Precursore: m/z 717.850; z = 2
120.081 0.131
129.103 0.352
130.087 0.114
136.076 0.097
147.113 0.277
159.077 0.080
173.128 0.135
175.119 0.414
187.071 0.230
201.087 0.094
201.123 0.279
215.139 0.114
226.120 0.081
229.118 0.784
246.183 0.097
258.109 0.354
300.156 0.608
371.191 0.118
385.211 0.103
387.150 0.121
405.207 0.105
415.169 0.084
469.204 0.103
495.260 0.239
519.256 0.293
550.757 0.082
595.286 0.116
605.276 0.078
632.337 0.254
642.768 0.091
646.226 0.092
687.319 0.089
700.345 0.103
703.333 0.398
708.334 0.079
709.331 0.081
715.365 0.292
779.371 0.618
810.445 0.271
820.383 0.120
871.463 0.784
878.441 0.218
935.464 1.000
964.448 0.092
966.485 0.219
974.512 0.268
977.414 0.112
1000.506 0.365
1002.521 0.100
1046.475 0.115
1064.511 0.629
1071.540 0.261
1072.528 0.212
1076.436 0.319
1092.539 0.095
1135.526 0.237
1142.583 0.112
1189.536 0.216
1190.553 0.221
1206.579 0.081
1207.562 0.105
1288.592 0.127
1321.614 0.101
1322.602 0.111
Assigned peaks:
mz,ion
175.119,y1 +R
405.207,y3 +TE
519.256,y4 +N
632.337,y5 +L
779.371,y6 +M(ox)
878.441,y7 +V
935.464,y8 +G
1064.511,y9 +E
1135.526,y10 +A
1206.579,y11 +A
1321.614,y12 +D
229.118,b2 +ID
300.156,b3 +A
371.191,b4 +A
871.463,y8-CH4SO
1000.506,y9-CH4SO
1046.475,y9-H2O
1071.540,y10-CH4SO
1142.583,y11-CH4SO
1189.536,y11-NH3
595.286,y11-NH3^2+
966.485,b10-CH4SO
201.123,a2
709.331,p-NH3^2+
159.077,internal-DA-CO
187.071,internal-DA
201.087,internal-AE
258.109,internal-DAA
387.150,internal-DAAE
Interpretation: IDAAEGVM(ox)LNTER
Confidence in the match: 99%
Elemental formula: C58H99N17O23S | Matched intensity: 62% | Backbone bonds with an ion: 11 of 12

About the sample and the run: The sample derives from Homo sapiens. Sample conditions: run type: fraction series; strain: HEK293; material: cells; fraction: 05. Fragmentation | HCD.